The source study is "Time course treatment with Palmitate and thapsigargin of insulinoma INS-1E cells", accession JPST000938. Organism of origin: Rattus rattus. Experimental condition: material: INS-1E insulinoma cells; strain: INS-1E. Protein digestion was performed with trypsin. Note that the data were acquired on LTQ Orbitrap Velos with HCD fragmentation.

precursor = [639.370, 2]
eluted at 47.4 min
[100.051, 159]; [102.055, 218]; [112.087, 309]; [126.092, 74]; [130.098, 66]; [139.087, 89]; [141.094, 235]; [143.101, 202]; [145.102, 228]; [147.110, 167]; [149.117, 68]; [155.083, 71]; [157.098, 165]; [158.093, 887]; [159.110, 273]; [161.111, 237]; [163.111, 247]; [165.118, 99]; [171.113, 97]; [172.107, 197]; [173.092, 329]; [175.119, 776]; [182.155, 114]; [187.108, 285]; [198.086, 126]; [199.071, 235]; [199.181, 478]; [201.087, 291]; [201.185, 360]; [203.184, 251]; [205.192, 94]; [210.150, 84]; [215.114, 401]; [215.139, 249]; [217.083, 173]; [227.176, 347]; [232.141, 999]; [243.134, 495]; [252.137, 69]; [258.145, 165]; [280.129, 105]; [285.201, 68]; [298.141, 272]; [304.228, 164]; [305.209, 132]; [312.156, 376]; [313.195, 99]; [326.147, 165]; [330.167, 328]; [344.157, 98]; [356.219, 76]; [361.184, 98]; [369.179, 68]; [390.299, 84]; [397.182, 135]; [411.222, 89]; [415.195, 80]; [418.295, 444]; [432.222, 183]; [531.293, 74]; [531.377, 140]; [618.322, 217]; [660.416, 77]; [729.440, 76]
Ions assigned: 175.119 y1; 232.141 y2; 361.184 y3; 432.222 y4; 531.293 y5; 618.322 y6; 418.295 b1; 531.377 b2; 660.416 b3; 158.093 y1-NH3; 215.114 y2-NH3; 344.157 y3-NH3; 415.195 y4-NH3; 729.440 b4-H2O; 390.299 a1; 258.145 int SVA; 312.156 int LES-H2O; 330.167 int LES; 102.055 immonium E; 112.087 immonium R-NH3; 305.209 tag ion
Best match: [iTRAQ8plex]-ILESVAEGR
Confidence: 0.99
Chemical formula: C48[13C]7H96N15[15N]O18
Monoisotopic mass: 1276.7294 Da
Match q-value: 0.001
Observed mass: 1276.725 Da
Order not shown by the fragments: none